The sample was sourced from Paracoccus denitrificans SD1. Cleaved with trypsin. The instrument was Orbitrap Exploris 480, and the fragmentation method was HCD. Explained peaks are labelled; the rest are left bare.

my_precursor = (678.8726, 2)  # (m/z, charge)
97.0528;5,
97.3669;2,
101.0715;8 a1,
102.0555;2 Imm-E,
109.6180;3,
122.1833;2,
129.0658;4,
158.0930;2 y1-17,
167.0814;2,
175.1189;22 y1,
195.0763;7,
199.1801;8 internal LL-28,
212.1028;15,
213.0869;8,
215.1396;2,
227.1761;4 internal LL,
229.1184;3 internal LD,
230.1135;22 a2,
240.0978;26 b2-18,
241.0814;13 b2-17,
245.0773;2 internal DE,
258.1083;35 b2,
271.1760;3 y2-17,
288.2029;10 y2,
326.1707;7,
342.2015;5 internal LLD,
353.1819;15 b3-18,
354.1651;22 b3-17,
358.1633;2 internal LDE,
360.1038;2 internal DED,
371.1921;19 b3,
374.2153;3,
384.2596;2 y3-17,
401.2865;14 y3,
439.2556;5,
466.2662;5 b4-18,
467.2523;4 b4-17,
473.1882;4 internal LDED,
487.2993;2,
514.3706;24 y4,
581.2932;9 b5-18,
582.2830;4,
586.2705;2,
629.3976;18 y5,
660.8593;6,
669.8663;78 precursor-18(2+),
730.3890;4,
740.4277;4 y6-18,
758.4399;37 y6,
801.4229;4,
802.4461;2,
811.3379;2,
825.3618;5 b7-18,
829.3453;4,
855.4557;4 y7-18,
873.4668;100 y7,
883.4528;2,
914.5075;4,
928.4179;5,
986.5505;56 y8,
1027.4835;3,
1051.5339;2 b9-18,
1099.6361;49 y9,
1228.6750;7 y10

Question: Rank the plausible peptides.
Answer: QELLDEDILLR
Conf.: 99%
Close rivals: none

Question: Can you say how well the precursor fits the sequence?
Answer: That is an error of +0.7 ppm, since the calculated m/z is 678.8721.

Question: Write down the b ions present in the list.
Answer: b2 and b3.